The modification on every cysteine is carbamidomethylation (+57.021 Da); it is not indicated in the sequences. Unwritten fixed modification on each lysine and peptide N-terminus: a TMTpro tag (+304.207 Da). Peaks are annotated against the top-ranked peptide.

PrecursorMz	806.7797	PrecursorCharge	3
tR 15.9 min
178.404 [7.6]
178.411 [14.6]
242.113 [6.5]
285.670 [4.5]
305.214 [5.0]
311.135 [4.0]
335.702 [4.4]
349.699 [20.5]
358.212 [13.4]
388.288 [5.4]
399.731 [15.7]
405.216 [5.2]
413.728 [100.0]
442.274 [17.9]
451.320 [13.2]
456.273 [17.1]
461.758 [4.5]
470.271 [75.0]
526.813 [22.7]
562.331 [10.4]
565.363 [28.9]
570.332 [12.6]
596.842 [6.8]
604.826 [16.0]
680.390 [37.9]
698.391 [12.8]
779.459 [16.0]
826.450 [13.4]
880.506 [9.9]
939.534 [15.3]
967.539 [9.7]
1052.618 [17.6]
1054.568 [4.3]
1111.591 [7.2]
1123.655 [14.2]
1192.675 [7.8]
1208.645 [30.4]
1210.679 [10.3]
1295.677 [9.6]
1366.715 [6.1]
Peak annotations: 451.320 y1 +K | 565.363 y2 +N | 680.390 y3 +D | 779.459 y4 +V | 880.506 y5 +T | 967.539 y6 +S | 1054.568 y7 +S | 1111.591 y8 +G | 1208.645 y9 +P | 604.826 y9 2+ | 1295.677 y10 +S | 1366.715 y11 +A | 442.274 b1 +H | 570.332 b2 +Q | 285.670 b2 2+ | 698.391 b3 +Q | 349.699 b3 2+ | 826.450 b4 +Q | 413.728 b4 2+ | 939.534 b5 +L | 470.271 b5 2+ | 1052.618 b6 +L | 526.813 b6 2+ | 1123.655 b7 +A | 562.331 b7 2+ | 1210.679 b8 +S | 405.216 b4-NH3 2+ | 461.758 b5-NH3 2+ | 1192.675 b8-H2O | 596.842 b8-H2O 2+ | 242.113 int SPG | 305.214 intact tag
Possible peptides:
- HQQQLLASPGSSTVDNK (secure, 99%)
Mods: only the fixed ones | Molecular formula: C91[13C]14H174N26[15N]4O34 | Precursor mass error: +0.5 ppm | Intensity explained: 87% | Bond coverage: 16 of 16 | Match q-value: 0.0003 | From protein: Exportin-4 (XPO4, Q9C0E2) | Position in protein: 514-530

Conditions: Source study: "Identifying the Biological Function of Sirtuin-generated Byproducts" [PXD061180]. The sample comes from Homo sapiens. Sample conditions: strain: HCT116; material: cell lysate; extract: soluble fraction after 48-58 °C heat gradient; multiplexed treatments: water control, O-acetyl-ADP-ribose, ADP-ribose, nicotinamide, NAD, AMP (1 mM each). The protein sample was treated with trypsin for digestion. Instrument: Orbitrap Fusion Lumos, HCD.